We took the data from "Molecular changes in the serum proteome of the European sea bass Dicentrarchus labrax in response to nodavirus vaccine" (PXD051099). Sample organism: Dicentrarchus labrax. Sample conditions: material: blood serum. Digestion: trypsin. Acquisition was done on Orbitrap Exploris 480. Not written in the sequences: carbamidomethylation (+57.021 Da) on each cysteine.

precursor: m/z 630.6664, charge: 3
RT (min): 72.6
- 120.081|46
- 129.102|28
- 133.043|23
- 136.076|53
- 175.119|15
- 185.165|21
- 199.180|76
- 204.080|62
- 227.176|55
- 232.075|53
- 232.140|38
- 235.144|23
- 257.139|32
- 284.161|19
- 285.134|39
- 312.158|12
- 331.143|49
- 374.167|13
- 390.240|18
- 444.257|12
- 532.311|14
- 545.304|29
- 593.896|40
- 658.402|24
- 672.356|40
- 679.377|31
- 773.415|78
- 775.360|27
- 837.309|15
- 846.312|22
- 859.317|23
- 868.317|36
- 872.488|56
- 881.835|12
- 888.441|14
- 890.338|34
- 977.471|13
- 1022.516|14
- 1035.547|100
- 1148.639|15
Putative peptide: KVDSELPVDEVFSQVAK (prob. 90%)
PTMs: none | Precursor error: -0.4 ppm | Intensity explained: 13% | Backbone bonds with an ion: 4 of 16 | Protein match: Adenylate kinase isoenzyme 1 (AK1, A0A8C4DBM1) | Residues the ladder does not order: K1-L6, P7-V8, D9-V11, S13-K17
What each peak is:
- 120.081|46 "immonium F"
- 129.102|28 "y1-H2O"
- 133.043|23 "unassigned"
- 136.076|53 "unassigned"
- 175.119|15 "unassigned"
- 185.165|21 "unassigned"
- 199.180|76 "unassigned"
- 204.080|62 "unassigned"
- 227.176|55 "unassigned"
- 232.075|53 "unassigned"
- 232.140|38 "unassigned"
- 235.144|23 "unassigned"
- 257.139|32 "unassigned"
- 284.161|19 "unassigned"
- 285.134|39 "unassigned"
- 312.158|12 "unassigned"
- 331.143|49 "unassigned"
- 374.167|13 "unassigned"
- 390.240|18 "unassigned"
- 444.257|12 "unassigned"
- 532.311|14 "y5"
- 545.304|29 "unassigned"
- 593.896|40 "unassigned"
- 658.402|24 "unassigned"
- 672.356|40 "b6"
- 679.377|31 "y6"
- 773.415|78 "unassigned"
- 775.360|27 "unassigned"
- 837.309|15 "unassigned"
- 846.312|22 "unassigned"
- 859.317|23 "unassigned"
- 868.317|36 "unassigned"
- 872.488|56 "unassigned"
- 881.835|12 "unassigned"
- 888.441|14 "unassigned"
- 890.338|34 "unassigned"
- 977.471|13 "unassigned"
- 1022.516|14 "y9"
- 1035.547|100 "unassigned"
- 1148.639|15 "unassigned"
Apparently also in the isolation window: ILYVDLTATPR [z=2] - y1 175.119, b2 227.176, b3 390.240, y4 444.257, y5 545.304, y7 773.415, y8 872.488, y9 1035.547